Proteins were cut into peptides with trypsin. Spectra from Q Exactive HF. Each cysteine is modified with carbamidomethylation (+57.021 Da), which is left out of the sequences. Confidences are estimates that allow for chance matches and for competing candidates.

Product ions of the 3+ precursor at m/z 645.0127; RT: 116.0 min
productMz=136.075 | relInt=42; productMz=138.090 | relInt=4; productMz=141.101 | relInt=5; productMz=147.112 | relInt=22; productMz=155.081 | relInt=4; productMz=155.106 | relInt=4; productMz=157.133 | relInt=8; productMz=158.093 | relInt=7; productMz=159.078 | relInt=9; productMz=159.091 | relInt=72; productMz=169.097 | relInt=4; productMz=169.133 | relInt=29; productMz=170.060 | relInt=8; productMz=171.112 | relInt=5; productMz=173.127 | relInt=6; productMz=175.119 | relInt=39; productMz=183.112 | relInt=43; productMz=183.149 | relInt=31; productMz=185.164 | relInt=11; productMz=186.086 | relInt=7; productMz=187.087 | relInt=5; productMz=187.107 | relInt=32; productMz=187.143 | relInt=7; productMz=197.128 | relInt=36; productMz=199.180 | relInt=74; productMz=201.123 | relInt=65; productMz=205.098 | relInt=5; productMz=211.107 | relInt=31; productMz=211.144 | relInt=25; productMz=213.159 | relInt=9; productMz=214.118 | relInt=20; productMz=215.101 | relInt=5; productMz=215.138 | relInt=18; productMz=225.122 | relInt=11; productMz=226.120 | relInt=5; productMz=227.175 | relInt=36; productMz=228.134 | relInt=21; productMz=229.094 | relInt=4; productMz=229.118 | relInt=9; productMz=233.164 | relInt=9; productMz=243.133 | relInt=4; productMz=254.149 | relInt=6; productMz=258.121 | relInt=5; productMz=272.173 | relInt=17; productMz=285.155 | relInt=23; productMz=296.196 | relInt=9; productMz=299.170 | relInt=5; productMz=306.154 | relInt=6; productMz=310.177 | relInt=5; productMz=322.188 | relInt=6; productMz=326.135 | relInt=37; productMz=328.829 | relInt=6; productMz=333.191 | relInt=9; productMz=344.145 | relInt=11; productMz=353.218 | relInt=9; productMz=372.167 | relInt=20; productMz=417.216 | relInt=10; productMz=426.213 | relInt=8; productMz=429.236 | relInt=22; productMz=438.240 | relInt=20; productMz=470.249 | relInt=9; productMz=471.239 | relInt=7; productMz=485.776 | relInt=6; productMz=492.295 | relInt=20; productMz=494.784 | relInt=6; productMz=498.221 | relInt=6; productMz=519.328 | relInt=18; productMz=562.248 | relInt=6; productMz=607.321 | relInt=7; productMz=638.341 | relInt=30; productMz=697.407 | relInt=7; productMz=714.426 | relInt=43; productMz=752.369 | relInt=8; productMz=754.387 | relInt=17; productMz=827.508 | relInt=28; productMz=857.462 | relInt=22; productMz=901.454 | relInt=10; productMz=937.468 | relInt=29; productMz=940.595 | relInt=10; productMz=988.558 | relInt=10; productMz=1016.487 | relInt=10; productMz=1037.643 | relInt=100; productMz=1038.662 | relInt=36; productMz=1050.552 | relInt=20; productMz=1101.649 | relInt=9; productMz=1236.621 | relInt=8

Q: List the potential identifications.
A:
* ILVNAWWLANNPAHWK (0.99)

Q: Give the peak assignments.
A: 147.112 y1 | 159.091 immonium W | 199.180 a2 | 227.175 b2 | 285.155 VNA internal | 299.170 LAN internal | 306.154 PAH internal | 333.191 y2 | 372.167 NAW internal | 470.249 y3 | 638.341 y5 | 697.407 b6 | 752.369 y6 | 937.468 y8 | 1050.552 y9 | 1236.621 y10
Likely interfering peptide: EVDVPVVGGHAGVTILPLLSQVKPR, 4+, precursor 645.88. Ions: 175.119 y1 | 229.118 b2 | 272.173 y2 | 344.145 b3 | 714.426 y6 | 827.508 y7 | 940.595 y8 | 1037.643 y9